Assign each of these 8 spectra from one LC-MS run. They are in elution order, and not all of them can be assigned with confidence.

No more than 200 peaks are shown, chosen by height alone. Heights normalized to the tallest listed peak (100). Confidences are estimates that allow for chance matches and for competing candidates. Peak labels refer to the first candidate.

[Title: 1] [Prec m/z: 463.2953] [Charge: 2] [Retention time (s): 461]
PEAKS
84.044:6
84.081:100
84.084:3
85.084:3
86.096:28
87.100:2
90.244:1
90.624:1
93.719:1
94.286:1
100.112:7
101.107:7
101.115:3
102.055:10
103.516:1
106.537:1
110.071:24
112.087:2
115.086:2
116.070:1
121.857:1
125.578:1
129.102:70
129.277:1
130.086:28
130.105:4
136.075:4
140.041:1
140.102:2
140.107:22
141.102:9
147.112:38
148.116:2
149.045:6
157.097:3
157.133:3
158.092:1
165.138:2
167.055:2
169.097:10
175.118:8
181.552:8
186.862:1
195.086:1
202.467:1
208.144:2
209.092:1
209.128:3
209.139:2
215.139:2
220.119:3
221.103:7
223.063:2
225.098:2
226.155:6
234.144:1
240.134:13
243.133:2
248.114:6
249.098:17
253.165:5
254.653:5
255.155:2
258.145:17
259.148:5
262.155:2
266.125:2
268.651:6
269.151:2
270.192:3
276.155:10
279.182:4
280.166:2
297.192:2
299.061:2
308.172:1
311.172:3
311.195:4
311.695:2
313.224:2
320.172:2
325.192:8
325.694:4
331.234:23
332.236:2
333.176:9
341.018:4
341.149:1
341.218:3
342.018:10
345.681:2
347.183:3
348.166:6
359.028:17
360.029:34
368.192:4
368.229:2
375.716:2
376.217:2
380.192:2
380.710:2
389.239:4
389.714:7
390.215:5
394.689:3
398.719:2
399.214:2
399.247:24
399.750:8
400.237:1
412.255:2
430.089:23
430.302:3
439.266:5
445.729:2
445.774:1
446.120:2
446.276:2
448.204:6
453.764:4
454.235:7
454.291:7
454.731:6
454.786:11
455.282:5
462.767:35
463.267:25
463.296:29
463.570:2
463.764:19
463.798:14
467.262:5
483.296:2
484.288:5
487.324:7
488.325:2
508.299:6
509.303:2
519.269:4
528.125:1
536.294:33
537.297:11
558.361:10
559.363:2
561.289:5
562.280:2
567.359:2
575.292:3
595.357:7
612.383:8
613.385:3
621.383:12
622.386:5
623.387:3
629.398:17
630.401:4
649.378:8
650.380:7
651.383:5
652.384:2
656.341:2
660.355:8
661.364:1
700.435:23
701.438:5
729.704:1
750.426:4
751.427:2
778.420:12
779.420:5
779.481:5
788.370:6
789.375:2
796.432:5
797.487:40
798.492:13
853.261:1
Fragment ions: y1 +K 147.11 | y2 +K[Propionyl] 331.23 | y3 +V 430.30 | y4 +G 487.32 | y5 +A 558.36 | y6 +A 629.40 | y7 +A 700.44 | y8 +P 797.49 | y8^2+ 399.25 | b2 +KP 226.16 | b3 +A 297.19 | b4 +A 368.23 | b5 +A 439.27 | b7 +GV 595.36 | b8 +K[Propionyl] 779.48 | y1-18 129.10 | y1-17 130.09 | y2-18 313.22 | b2-18 208.14 | b2-17 209.13 | b3-18 279.18 | b3-17 280.17 | b6-17^2+ 240.13 | a1 101.11 | a7 567.36 | precursor-18^2+ 454.29 | precursor-17^2+ 454.79 | precursor^2+ 463.30 | int PAAA 311.17 | int GVK[Propionyl] 341.22 | int PAAAG 368.19 | int AGVK[Propionyl] 412.26 | int PAAAGV 467.26 | immonium K-17 84.08 | immonium K-17 isotope 85.08 | y1-18 isotope 130.11 | y1 isotope 148.12 | y2 isotope 332.24 | y8^2+ isotope 399.75 | precursor^2+ isotope 463.80 | y4 isotope 488.33 | y5 isotope 559.36 | y6 isotope 630.40 | y7 isotope 701.44 | y8 isotope 798.49
Proposed sequence: KPAAAGVK[Propionyl]K (prob. 90%)
Formula: C42H76N12O11
Precursor error: +0.4 ppm
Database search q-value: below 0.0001

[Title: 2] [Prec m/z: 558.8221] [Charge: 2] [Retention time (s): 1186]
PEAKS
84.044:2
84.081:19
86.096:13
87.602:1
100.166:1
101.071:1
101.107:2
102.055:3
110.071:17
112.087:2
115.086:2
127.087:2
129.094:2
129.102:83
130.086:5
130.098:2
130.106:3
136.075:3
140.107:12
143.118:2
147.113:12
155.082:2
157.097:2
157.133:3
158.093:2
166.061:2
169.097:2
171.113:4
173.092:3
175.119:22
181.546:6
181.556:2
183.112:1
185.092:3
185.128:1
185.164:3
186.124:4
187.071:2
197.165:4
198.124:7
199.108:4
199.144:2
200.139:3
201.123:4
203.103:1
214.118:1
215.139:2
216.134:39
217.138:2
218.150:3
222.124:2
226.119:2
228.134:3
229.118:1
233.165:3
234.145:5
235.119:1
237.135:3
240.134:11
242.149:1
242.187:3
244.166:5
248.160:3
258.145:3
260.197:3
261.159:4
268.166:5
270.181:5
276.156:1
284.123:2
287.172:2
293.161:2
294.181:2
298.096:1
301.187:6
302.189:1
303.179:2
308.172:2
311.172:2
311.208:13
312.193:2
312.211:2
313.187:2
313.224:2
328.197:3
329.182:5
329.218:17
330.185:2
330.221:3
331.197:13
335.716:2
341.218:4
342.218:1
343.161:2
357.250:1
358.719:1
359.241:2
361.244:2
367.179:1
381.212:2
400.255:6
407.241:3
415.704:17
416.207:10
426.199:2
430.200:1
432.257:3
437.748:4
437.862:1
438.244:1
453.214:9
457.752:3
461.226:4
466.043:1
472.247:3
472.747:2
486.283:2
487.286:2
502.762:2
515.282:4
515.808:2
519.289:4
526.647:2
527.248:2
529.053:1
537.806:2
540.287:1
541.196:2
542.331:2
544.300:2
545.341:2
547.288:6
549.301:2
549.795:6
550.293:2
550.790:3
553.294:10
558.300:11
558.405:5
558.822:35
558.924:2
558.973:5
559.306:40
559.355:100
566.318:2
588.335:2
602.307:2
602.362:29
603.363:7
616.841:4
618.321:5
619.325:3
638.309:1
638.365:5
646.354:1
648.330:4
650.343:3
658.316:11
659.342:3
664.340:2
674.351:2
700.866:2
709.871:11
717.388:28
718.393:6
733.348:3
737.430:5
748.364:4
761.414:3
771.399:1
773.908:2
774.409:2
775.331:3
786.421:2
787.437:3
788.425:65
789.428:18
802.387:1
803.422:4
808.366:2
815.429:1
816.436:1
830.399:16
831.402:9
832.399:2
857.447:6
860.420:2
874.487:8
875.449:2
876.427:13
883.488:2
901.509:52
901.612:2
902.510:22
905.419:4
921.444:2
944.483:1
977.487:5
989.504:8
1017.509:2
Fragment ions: y1 +R 175.12 | y2 +K[Propionyl] 359.24 | y4 +SV 545.34 | y5 +G 602.36 | y6 +D 717.39 | y7 +A 788.43 | y8 +I 901.51 | b2 +SK 216.13 | b3 +I 329.22 | b4 +A 400.26 | b5 +D 515.28 | b5^2+ 258.15 | b7 +GS 659.34 | y1-17 158.09 | y7-17 771.40 | b2-18 198.12 | b2-17 199.11 | b3-18 311.21 | b3-17 312.19 | a5 487.29 | precursor^2+ 558.82 | int KIA 313.22 | immonium K-17 84.08 | immonium L/I 86.10 | immonium K 101.11 | immonium R-17 112.09 | b2 isotope 217.14 | b3-18 isotope 312.21 | b3 isotope 330.22 | y5 isotope 603.36 | y6 isotope 718.39 | y7 isotope 789.43 | y8 isotope 902.51
Proposed sequence: SKIADGSVK[Propionyl]R (prob. 90%)
Formula: C47H85N15O16
Precursor error: -0.2 ppm
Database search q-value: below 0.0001

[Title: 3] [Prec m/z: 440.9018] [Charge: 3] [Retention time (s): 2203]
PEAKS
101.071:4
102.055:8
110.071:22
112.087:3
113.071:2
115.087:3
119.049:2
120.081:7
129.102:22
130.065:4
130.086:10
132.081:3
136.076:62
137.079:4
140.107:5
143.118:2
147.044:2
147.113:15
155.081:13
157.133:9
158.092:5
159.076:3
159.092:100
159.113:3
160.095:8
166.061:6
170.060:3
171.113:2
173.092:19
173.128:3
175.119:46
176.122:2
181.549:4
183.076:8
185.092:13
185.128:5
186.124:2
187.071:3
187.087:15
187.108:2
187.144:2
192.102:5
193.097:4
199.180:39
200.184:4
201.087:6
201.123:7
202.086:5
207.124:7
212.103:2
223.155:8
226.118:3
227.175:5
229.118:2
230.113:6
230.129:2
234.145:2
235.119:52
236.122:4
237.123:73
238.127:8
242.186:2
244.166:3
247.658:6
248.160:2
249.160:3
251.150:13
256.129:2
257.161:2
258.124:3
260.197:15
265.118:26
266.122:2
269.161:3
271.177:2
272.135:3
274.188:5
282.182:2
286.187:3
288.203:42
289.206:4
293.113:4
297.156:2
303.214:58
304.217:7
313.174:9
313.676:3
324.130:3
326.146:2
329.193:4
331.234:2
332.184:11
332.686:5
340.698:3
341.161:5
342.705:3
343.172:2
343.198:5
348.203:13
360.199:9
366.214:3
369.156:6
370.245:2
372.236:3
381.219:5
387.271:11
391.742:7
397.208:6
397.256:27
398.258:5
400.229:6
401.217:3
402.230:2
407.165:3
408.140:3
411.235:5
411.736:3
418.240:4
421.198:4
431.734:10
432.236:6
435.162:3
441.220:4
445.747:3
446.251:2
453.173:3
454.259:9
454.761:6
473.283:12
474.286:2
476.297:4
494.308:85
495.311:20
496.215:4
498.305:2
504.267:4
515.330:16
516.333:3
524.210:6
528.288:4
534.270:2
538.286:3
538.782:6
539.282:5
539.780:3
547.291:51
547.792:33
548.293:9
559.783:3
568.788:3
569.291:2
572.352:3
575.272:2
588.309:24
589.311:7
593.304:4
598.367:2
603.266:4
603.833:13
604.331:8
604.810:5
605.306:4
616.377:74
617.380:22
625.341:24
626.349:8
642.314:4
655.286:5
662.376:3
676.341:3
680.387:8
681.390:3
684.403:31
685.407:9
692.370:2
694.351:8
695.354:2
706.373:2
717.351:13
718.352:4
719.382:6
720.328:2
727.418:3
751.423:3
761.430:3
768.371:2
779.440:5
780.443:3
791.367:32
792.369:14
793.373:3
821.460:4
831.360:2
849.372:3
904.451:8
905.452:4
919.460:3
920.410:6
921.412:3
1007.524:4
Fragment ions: y1 +R 175.12 | y2 +I 288.20 | y5 +PK[Propionyl]D 684.40 | y5^2+ 342.71 | y6 +H 821.46 | y6^2+ 411.24 | y8 +GE 1007.52 | y8^2+ 504.27 | y9^2+ +E 568.79 | b2 +IA 185.13 | y1-17 158.09 | y2-17 271.18 | y6-18^2+ 402.23 | y9-18^2+ 559.78 | a2 157.13 | immonium E 102.06 | immonium H 110.07 | immonium R-17 112.09 | y1 isotope 176.12 | y2 isotope 289.21 | y6^2+ isotope 411.74 | y9^2+ isotope 569.29 | y5 isotope 685.41
Proposed sequence: IAEGEHPK[Propionyl]DIR (prob. 40%)

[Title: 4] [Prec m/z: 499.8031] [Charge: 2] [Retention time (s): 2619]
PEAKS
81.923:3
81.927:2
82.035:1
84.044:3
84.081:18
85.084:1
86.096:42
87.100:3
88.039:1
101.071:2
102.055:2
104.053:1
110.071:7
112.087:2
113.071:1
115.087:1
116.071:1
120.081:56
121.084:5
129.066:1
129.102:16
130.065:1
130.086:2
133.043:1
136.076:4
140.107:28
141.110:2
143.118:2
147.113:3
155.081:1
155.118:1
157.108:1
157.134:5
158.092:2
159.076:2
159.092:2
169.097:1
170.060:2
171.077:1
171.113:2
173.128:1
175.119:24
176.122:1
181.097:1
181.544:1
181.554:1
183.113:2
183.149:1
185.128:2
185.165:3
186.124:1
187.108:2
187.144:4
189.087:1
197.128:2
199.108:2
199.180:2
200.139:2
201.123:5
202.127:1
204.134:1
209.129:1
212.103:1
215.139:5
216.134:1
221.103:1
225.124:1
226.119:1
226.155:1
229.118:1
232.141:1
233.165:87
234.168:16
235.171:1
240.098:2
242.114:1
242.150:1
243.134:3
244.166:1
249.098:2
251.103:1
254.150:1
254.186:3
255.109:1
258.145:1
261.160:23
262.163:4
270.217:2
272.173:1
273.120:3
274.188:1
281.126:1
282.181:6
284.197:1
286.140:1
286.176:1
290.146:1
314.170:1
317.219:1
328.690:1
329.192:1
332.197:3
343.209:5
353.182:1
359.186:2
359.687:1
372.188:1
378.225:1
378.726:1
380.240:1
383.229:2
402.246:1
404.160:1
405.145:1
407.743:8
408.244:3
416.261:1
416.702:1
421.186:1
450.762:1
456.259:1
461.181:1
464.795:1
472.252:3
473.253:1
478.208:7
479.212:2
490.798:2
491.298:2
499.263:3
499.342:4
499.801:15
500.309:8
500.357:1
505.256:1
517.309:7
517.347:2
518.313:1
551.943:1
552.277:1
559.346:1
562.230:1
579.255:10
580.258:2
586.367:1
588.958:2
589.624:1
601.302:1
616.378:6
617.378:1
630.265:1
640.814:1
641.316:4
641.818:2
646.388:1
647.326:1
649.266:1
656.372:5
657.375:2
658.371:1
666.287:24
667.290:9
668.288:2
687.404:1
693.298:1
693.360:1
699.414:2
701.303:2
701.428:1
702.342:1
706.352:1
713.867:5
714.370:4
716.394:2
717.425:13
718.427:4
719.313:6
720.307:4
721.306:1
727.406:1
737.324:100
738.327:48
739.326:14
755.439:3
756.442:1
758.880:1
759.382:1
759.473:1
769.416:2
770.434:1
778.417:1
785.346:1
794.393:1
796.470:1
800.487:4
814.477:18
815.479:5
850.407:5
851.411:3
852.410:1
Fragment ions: y1 +R 175.12 | y2 +G 232.14 | y3 +K[Propionyl] 416.26 | y4 +T 517.31 | y5 +V 616.38 | y6 +T 717.43 | y7 +P 814.48 | y7^2+ 407.74 | b2 +K[Propionyl]P 282.18 | b3 +T 383.23 | y1-18 157.11 | y1-17 158.09 | y6-18 699.41 | y7-18 796.47 | a1 157.13 | a2 254.19 | precursor-18^2+ 490.80 | precursor^2+ 499.80 | immonium R-17 112.09 | y1 isotope 176.12 | y7^2+ isotope 408.24 | precursor-18^2+ isotope 491.30 | y4 isotope 518.31 | y5 isotope 617.38 | y6 isotope 718.43 | y7 isotope 815.48
Proposed sequence: K[Propionyl]PTVTK[Propionyl]GR (prob. 40%)

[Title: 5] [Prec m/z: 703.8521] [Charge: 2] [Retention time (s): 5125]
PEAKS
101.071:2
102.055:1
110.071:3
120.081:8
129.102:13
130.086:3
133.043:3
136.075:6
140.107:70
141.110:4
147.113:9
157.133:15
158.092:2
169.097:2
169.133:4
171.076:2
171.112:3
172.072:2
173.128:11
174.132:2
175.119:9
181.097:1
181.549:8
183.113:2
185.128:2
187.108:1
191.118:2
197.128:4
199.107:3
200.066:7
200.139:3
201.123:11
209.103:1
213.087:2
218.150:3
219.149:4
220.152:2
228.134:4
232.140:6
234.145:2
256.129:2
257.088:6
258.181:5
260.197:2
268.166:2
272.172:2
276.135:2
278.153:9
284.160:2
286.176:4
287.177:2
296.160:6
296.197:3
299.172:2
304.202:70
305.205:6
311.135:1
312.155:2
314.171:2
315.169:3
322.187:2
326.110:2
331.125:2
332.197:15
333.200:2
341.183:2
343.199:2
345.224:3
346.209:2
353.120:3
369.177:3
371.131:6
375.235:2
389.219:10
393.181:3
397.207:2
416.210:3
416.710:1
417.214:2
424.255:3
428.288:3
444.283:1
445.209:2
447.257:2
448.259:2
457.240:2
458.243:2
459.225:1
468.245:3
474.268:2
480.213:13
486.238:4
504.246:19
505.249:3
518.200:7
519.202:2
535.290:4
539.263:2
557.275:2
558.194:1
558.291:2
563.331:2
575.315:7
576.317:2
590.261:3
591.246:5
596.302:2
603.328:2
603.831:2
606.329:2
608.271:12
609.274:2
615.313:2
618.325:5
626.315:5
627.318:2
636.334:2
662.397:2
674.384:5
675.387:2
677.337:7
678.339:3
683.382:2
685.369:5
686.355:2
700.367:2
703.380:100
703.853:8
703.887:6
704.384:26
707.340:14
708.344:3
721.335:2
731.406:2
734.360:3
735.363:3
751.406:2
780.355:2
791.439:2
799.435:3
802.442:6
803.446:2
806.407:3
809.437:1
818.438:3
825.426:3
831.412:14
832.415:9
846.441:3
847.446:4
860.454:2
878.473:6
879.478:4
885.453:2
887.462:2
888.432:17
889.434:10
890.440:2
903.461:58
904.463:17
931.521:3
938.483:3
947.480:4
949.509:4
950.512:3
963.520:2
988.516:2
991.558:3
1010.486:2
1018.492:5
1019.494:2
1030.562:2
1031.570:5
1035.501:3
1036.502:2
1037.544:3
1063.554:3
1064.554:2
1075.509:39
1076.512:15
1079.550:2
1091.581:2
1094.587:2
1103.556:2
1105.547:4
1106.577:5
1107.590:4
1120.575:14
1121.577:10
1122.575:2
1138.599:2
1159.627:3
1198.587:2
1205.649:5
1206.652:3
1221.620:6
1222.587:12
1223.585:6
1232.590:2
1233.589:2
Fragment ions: y1 +K 147.11 | y2 +M 278.15 | y3 +D 393.18 | y4 +S 480.21 | y5 +Q 608.27 | y6 +V 707.34 | y7 +V 806.41 | y8 +P 903.46 | y9 +D 1018.49 | y10 +G 1075.51 | y11 +F 1222.59 | b2 +K[Propionyl]F 332.20 | b3 +G 389.22 | b4 +D 504.25 | b6 +PV 700.37 | b7 +V 799.44 | y1-18 129.10 | y1-17 130.09 | y5-18 590.26 | y5-17 591.25 | y8-18 885.45 | b2-17 315.17 | b4-18 486.24 | a1 157.13 | a2 304.20 | precursor^2+ 703.85 | int PV-28 169.13 | int PV 197.13 | int VQ-28 200.14 | int DP 213.09 | int VQ 228.13 | int PVV 296.20 | int DPV 312.16 | int QSD 331.13 | int GDPV 369.18 | int PVVQ 424.26 | int PVVQSD 626.32 | immonium Q 101.07 | immonium F 120.08 | a2 isotope 305.21 | b2 isotope 333.20 | b4 isotope 505.25 | y5 isotope 609.27 | int PVVQSD isotope 627.32 | y6 isotope 708.34 | y8 isotope 904.46 | y9 isotope 1019.49 | y10 isotope 1076.51 | y11 isotope 1223.59
Proposed sequence: K[Propionyl]FGDPVVQSDMK (prob. 90%)
Formula: C62H99N15O20S
Precursor error: -1.1 ppm
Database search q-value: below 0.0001

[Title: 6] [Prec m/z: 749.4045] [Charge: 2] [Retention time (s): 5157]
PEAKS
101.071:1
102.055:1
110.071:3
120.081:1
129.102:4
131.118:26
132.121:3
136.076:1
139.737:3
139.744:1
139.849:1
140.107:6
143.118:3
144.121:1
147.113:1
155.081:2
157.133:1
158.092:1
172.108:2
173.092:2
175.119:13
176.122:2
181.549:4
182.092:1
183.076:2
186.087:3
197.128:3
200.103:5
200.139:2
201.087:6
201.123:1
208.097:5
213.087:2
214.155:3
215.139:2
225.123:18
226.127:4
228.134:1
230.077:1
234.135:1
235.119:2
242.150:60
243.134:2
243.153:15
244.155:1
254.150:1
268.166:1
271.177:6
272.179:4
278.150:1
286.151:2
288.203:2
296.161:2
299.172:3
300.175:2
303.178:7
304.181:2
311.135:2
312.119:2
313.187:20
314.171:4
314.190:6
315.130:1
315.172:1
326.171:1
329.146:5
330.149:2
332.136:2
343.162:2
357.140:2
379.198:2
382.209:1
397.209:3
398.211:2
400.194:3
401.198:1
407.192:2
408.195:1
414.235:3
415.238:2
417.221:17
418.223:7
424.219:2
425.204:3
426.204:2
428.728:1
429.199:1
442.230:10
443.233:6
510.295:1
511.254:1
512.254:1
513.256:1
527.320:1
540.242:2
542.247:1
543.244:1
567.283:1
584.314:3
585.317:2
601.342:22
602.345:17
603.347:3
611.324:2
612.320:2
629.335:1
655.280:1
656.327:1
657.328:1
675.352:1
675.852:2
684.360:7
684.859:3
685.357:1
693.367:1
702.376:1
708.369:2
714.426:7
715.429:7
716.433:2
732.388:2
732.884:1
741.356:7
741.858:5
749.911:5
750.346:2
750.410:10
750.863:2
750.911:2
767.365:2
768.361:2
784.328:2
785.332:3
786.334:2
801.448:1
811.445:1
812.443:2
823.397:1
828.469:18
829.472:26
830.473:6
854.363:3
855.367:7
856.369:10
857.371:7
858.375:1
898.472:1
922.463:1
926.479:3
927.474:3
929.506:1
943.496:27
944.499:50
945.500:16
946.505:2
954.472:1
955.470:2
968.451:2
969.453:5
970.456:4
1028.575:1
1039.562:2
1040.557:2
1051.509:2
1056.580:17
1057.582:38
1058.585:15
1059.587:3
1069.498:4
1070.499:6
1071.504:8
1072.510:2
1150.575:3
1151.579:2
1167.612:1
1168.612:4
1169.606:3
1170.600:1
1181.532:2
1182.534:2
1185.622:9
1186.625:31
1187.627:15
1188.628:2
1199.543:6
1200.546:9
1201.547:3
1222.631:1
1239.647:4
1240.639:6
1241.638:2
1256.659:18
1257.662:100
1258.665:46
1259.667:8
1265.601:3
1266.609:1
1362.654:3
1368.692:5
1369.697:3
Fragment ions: y1 +R 175.12 | y2 +Q 303.18 | y3 +N 417.22 | y4 +K[Propionyl] 601.34 | y5 +I 714.43 | y6 +N 828.47 | y7 +D 943.50 | y8 +I 1056.58 | y9 +E 1185.62 | y10 +A 1256.66 | b2 +LQ 242.15 | b3 +A 313.19 | b4 +E 442.23 | y1-17 158.09 | y2-17 286.15 | y3-17 400.19 | y4-17 584.31 | y6-17 811.45 | y8-17 1039.56 | y9-18 1167.61 | b2-17 225.12 | b3-17 296.16 | b4-18 424.22 | b4-17 425.20 | b7-17 767.37 | a2 214.16 | a4 414.24 | int QAE-18 311.14 | int AEI 314.17 | int QAE 329.15 | int IDN 343.16 | int AEID 429.20 | immonium Q 101.07 | immonium E 102.06 | y1 isotope 176.12 | b2-17 isotope 226.13 | b2 isotope 243.15 | b2 2nd isotope 244.16 | y2 isotope 304.18 | b3 isotope 314.19 | int AEI isotope 315.17 | int QAE isotope 330.15 | y3-17 isotope 401.20 | a4 isotope 415.24 | y3 isotope 418.22 | b4-17 isotope 426.20 | b4 isotope 443.23 | y4-17 isotope 585.32 | y4 isotope 602.35 | y4 2nd isotope 603.35 | b7-17 isotope 768.36 | y8-17 isotope 1040.56
Proposed sequence: LQAEIDNIK[Propionyl]NQR (prob. 90%)
Formula: C63H108N20O22
Precursor error: -0.2 ppm
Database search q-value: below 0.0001

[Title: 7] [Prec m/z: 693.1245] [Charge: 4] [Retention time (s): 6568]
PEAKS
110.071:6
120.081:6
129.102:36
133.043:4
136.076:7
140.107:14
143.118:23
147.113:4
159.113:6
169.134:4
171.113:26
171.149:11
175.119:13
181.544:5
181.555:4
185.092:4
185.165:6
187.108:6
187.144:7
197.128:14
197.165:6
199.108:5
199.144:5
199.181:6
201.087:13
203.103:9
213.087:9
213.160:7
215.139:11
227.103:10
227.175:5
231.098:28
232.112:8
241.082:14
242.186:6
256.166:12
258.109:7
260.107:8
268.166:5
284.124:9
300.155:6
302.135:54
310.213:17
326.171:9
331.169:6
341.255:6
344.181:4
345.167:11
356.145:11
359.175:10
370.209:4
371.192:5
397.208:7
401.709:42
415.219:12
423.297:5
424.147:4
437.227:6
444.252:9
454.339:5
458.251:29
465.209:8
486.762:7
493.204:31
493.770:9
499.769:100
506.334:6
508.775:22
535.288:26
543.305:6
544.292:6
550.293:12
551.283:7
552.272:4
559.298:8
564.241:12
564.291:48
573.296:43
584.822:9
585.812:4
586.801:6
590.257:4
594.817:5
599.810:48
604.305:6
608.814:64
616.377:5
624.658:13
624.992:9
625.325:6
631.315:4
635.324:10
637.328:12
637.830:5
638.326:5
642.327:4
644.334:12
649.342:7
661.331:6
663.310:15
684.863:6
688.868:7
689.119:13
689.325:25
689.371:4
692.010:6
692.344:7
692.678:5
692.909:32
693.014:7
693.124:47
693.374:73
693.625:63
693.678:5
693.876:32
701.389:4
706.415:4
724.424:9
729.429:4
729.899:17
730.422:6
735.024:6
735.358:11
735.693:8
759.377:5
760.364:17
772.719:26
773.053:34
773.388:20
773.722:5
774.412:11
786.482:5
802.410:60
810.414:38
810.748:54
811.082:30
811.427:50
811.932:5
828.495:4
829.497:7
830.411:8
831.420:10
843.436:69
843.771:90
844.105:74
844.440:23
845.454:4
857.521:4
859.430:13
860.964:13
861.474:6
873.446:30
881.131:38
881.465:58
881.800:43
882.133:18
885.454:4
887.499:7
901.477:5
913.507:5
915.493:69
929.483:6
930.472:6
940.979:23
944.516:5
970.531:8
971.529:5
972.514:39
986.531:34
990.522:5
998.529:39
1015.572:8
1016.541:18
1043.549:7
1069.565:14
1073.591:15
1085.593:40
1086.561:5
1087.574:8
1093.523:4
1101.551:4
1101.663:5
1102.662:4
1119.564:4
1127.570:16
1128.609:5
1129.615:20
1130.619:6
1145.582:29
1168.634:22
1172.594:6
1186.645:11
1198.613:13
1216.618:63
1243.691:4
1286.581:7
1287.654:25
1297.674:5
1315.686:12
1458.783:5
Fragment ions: no assignments
Proposed sequence: not identified

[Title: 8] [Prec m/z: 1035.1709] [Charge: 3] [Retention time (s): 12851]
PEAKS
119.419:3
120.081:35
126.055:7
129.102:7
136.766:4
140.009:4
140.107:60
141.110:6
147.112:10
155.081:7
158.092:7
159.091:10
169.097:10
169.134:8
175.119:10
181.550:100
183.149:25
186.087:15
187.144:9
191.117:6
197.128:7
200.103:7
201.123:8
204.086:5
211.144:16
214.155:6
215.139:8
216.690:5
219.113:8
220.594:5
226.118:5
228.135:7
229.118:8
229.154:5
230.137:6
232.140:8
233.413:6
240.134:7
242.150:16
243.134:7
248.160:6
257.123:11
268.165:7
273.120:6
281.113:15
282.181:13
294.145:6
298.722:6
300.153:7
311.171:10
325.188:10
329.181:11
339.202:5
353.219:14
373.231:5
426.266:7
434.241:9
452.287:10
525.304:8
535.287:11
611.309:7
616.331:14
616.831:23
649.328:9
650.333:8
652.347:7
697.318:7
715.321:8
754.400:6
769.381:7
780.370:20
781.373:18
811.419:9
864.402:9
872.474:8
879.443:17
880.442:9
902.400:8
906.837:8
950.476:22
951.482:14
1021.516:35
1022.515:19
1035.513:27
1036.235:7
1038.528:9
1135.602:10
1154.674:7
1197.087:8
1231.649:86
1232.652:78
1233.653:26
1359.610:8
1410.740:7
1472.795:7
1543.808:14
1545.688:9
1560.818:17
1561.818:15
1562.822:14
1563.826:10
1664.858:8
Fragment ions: y1 +K 147.11 | y2 +T 248.16 | y3 +W 434.24 | y4 +T 535.29 | y5 +N 649.33 | y6 +M 780.37 | y7 +V 879.44 | y8 +A 950.48 | y9 +A 1021.52 | y11 +PI 1231.65 | y11^2+ 616.33 | y13 +GK[Propionyl] 1472.80 | b2 +NA 186.09 | b3 +A 257.12 | b7 715.32 | b12 1359.61 | y1-18 129.10 | b7-18 697.32 | a2 158.09 | int AAV 242.15 | int NAS 273.12 | int PIA 282.18 | int SGK[Propionyl]-18 311.17 | int SGK[Propionyl] 329.18 | int GK[Propionyl]P 339.20 | int PIAA 353.22 | int GK[Propionyl]PI 452.29 | immonium W 159.09 | y5 isotope 650.33 | y6 isotope 781.37 | y7 isotope 880.44 | y8 isotope 951.48 | y9 isotope 1022.52 | y11 isotope 1232.65 | y11 2nd isotope 1233.65
Proposed sequence: NAATEDLWESLENASGK[Propionyl]PIAAVMNTWTK (prob. 90%)
Formula: C136H211N35O46S
Precursor error: -1.9 ppm
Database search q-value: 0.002

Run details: Organisms in this study: Escherichia coli and Homo sapiens. The study tests whether pre-fixing cells with 4% formaldehyde, optionally followed by Triton X-100 permeabilization, preserves cell structure and improves in situ protein labeling and crosslinking for crosslinking mass spectrometry. These runs are monovalent NHS-ester labeling experiments in A549 lung carcinoma cells, comparing live cells with formaldehyde-fixed and fixed plus permeabilized cells, to measure the percent of the proteome labeled. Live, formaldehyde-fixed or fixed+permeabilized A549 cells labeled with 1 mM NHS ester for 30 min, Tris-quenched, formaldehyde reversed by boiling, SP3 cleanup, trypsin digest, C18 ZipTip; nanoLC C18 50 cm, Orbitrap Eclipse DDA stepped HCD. Experimental condition: strain: A549; material: cells; treatment: no fixation; dose: 1 mM labeling reagent; time: 30 min labeling; medium: Ham's F-12K with 10% FBS. Digestion enzyme: trypsin. Mass spectrometer: Orbitrap Eclipse. Fragmentation method: HCD.